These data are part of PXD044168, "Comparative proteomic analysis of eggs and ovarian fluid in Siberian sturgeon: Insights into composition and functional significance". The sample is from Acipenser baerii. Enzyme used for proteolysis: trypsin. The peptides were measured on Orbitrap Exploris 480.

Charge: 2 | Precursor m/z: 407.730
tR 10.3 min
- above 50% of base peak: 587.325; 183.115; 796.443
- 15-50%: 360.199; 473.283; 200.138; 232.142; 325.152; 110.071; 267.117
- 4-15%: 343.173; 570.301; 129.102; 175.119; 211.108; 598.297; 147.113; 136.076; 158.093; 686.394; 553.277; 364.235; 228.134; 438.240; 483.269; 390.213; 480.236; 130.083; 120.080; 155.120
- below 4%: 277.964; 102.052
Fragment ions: y(1) 175.119, y(2) 232.142, y(3) 360.199, y(4) 473.283, y(5) 587.325, y(6) 686.394, b(2) 228.134, y(1)-NH3 158.093, y(3)-NH3 343.173, y(5)-NH3 570.301, b(2)-NH3 211.108, b(3)-NH3 325.152, a(2) 200.138
Top candidate: QVNLQGR
Confidence in the match: 0.99
Modified residues: none | Calculated monoisotopic mass: 813.4457 Da | Bonds covered: 6 of 6 | Measured neutral mass: 813.445 Da